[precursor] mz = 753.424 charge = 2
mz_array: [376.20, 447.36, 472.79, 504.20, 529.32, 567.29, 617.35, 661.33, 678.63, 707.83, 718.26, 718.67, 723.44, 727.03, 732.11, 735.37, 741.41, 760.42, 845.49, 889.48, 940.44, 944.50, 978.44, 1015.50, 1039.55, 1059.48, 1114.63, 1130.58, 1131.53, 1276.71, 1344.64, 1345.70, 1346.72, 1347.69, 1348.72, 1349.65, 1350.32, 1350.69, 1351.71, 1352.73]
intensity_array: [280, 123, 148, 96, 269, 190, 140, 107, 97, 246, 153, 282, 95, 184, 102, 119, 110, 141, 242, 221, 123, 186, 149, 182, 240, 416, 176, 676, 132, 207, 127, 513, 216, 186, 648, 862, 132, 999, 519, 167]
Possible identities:
1) (tmtpro)-AAGIEVVAVC(cam)GR: 0.99
Molecular formula: C58[13C]7H113N17[15N]2O19S
Intensity explained: 31%
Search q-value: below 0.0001
Protein: Glycerate kinase (KY5_6775, A0A291QK16)
Precursor neutral mass: 1504.833 Da
Order not shown by the fragments: C10-R12
Interpreted peaks:
376.20 b1
447.36 b2
504.20 b3
617.35 b4
661.33 y6
760.42 y7
845.49 b6
889.48 y8
944.50 b7
1015.50 b8
1059.48 y10
1114.63 b9
1130.58 y11
1131.53 y11 isotope

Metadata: Taxonomy: Streptomyces formicae. Sample details: material: whole-cell biomass; medium: SFM agar; time: 5 days growth. Enzyme: trypsin. The spectra come from Orbitrap Eclipse, and fragmentation was by CID. Fragment masses are of low resolution, good to about 0.5 m/z.